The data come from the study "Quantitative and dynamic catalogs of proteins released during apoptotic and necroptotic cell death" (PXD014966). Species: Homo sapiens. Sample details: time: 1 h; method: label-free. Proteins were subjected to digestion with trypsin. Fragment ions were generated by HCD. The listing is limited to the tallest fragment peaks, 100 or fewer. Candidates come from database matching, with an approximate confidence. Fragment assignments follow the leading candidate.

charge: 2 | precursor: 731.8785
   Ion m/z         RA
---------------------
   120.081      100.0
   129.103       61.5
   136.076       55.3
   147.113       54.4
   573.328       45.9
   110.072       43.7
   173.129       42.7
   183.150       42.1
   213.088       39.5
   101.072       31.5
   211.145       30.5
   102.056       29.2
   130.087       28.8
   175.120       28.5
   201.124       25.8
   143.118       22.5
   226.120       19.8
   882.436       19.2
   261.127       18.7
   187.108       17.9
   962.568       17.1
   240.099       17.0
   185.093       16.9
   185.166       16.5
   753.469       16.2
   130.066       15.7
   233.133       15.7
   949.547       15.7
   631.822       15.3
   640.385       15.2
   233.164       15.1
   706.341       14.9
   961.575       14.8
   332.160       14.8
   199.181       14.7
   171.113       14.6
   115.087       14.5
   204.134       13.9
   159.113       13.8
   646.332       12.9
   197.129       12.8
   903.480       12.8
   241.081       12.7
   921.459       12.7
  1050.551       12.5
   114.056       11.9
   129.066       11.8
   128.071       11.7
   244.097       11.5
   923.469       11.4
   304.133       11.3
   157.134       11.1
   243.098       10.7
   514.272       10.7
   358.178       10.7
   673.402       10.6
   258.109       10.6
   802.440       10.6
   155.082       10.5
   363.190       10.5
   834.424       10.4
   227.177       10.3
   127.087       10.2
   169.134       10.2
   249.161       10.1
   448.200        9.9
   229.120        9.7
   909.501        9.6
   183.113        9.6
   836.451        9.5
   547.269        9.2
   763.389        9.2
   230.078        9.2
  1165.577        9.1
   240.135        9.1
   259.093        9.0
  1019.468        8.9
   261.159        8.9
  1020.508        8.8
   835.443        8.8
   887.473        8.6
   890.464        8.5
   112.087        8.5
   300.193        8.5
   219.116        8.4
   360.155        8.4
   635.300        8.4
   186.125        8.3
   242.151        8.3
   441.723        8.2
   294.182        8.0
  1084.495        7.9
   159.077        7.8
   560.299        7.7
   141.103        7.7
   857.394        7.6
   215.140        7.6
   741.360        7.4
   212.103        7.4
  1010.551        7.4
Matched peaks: 120.081 [F immonium] | 129.103 [y1-H2O] | 147.113 [y1] | 173.129 [a2] | 101.072 [Q immonium] | 102.056 [E immonium] | 130.087 [y1-NH3] | 201.124 [b2] | 187.108 [y2-NH3] | 631.822 [y11++] | 204.134 [y2] | 903.480 [y8] | 1050.551 [y9] | 802.440 [y7] | 183.113 [b2-H2O] | 1165.577 [y10] | 360.155 [int PDF] | 186.125 [y2-H2O] | 560.299 [y5]
ID: SLPDFTELDLQGK (prob. 0.99)
Precursor mass error: +5.0 ppm
Intensity explained: 30%
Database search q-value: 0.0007
Neutral mass: 1461.742 Da
Likely interfering peptide: YFHVVIAGPQDSPFEGGTFK, 3+, precursor 732.70. Ions: 294.182 [y2] | 448.200 [b3] | 547.269 [b4] | 882.436 [y8] | 1084.495 [y10]